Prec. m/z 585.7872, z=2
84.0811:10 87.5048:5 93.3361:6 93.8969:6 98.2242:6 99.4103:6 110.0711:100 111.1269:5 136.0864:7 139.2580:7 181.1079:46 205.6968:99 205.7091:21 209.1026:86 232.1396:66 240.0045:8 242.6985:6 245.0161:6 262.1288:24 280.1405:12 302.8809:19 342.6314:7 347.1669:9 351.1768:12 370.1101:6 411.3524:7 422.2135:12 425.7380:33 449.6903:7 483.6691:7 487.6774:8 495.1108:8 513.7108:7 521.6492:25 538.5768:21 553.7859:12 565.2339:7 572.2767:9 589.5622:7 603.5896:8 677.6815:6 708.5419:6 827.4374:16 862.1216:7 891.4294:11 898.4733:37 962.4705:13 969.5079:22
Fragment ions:
110.0711 H immonium
181.1079 a2
209.1026 b2
232.1396 y2
262.1288 b3-H2O
280.1405 b3
347.1669 y3
351.1768 b4
422.2135 b5
553.7859 precursor-CH4SO++
565.2339 y5
572.2767 y6-CH4SO
827.4374 y9-CH4SO
891.4294 y9
898.4733 y10-CH4SO
962.4705 y10
969.5079 y11-CH4SO
Likeliest peptide: HAAAALAAM(ox)N(deam)GR
Conf.: high
Close rivals: none
Modifications: oxidation on M9 and deamidation on N10
Monoisotopic mass: 1169.5611 Da
Share of listed intensity explained: 56%
Cleavages seen: 7 of 11
Observed mass: 1169.560 Da
Residues whose order the peaks leave open: H1-A2, L6-A7, A8-M9, G11-R12

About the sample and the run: The specimen is from Mus musculus. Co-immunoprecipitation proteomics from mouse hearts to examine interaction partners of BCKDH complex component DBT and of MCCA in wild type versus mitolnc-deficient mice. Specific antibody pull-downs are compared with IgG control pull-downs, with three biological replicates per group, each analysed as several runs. Sample conditions: treatment: anti-MCCA antibody pull-down. Proteins were digested with trypsin. Acquisition: HCD on Q Exactive.